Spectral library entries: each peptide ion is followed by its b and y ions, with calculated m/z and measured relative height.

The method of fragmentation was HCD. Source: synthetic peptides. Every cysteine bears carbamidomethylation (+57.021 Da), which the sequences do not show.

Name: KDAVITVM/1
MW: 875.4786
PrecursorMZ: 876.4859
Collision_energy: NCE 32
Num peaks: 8
244.129 769 b2
249.127 100 y2
315.166 370 b3
350.174 50 y3
414.235 999 b4
527.319 819 b5
628.366 430 b6
727.435 549 b7

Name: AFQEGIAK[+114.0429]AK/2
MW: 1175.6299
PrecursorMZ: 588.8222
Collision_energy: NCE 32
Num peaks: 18
147.113 90 y1
218.150 220 y2
219.113 390 b2
322.708 10 y5^2
347.171 270 b3
351.219 20 y6^2
460.288 440 y3
476.214 80 b4
479.769 100 y8^2
531.325 999 y4
533.235 60 b5
553.304 60 y9^2
644.409 200 y5
646.320 30 b6
701.430 969 y6
717.357 10 b7
830.473 739 y7
958.532 240 y8

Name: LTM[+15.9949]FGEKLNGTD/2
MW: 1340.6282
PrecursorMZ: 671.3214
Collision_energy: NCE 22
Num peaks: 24
134.045 48 y1
215.139 238 b2
235.092 190 y2
292.114 174 y3
362.174 238 b3
406.157 143 y4
509.243 159 b4
519.241 63 y5
525.768 79 b9^2
554.279 32 b10^2
564.255 999 y10^2
566.264 48 b5
604.803 270 b11^2
614.779 365 y11^2
647.336 127 y6
695.307 127 b6
776.378 95 y7
823.402 48 b7
833.400 491 y8
936.486 174 b8
980.468 539 y9
1050.529 222 b9
1107.550 95 b10
1127.504 270 y10